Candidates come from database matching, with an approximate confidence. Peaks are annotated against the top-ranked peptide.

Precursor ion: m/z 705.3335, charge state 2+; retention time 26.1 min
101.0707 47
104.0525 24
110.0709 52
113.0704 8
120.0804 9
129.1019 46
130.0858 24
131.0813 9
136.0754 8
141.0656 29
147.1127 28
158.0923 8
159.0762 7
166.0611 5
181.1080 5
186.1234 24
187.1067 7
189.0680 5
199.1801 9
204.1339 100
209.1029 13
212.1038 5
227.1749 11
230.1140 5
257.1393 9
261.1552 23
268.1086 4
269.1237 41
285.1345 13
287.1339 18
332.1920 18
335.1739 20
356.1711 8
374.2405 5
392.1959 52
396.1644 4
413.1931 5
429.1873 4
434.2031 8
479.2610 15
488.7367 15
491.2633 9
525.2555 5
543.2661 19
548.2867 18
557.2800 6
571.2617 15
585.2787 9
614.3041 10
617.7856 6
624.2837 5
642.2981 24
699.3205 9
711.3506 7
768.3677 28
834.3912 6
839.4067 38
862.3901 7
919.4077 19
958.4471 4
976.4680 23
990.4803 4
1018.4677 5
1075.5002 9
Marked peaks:
y(1) +K: 147.1127
y(2) +G: 204.1339
y(3) +M: 335.1739
y(4) +G: 392.1959
y(5) +V: 491.2633
y(6) +G: 548.2867
y(7) +Y: 711.3506
y(8) +G: 768.3677
y(9) +A: 839.4067
y(10) +H: 976.4680
y(10) 2+: 488.7367
b(2) +GT: 159.0762
b(3) +Q: 287.1339
b(4) +F: 434.2031
b(5) +H: 571.2617
b(6) +A: 642.2981
b(7) +G: 699.3205
b(8) +Y: 862.3901
b(9) +G: 919.4077
b(10) +V: 1018.4677
b(11) +G: 1075.5002
y(1)-H2O: 129.1019
y(1)-NH3: 130.0858
y(2)-H2O: 186.1234
y(2)-NH3: 187.1067
y(12)-NH3 2+: 617.7856
b(2)-H2O: 141.0656
b(3)-H2O: 269.1237
b(6)-H2O: 624.2837
a(2): 131.0813
a(5): 543.2661
a(6): 614.3041
a(8): 834.3912
a(10): 990.4803
int. HA-CO: 181.1080
int. GM: 189.0680
int. HA: 209.1029
int. TQ-H2O: 212.1038
int. TQ: 230.1140
int. FH-CO: 257.1393
int. FH: 285.1345
int. FHA: 356.1711
int. QFH: 413.1931
int. HAGY: 429.1873
immonium Q: 101.0707
immonium M: 104.0525
immonium H: 110.0709
immonium F: 120.0804
immonium Y: 136.0754
Best match: GTQFHAGYGVGMGK
Assignment confidence: 0.99
Monoisotopic mass: 1408.6558 Da
Error: -2.4 ppm
Matched intensity: 87%
Neutral mass: 1408.652 Da
Stretches of unproven order: G1-T2

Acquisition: Digestion protease: trypsin. Data were collected with HCD fragmentation on LTQ Orbitrap Velos.